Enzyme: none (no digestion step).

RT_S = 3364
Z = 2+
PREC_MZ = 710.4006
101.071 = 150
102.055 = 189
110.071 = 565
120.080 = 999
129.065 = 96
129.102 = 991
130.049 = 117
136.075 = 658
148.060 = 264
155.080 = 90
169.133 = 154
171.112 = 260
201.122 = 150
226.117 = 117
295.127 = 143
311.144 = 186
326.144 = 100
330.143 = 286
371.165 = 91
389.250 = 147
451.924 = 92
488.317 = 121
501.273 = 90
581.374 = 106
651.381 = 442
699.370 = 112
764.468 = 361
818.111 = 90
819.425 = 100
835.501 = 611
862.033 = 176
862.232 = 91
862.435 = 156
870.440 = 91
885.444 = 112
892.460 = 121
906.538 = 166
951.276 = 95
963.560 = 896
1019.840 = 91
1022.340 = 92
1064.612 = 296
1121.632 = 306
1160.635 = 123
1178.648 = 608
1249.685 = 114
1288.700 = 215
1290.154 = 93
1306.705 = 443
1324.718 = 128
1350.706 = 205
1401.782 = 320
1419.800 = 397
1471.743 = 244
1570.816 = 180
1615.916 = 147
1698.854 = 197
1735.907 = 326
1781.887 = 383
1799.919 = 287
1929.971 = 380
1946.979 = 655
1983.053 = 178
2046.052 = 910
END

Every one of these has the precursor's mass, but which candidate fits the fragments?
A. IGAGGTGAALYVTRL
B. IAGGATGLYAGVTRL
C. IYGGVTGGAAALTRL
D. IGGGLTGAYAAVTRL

Answer: A
b and y ion matches: 14 for A, 6 for B, 3 for C and 6 for D.

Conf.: 99%
Peaks accounted for:
ion	m/z
Imm-Y	136.075
b2	171.112
y3	389.250
y4	488.317
y5	651.381
y6	764.468
y7	835.501
y8	906.538
y9	963.560
y10	1064.612
y11	1121.632
y12-H2O	1160.635
y12	1178.648
y13	1249.685
b14	1288.700
y14	1306.705
p	1419.800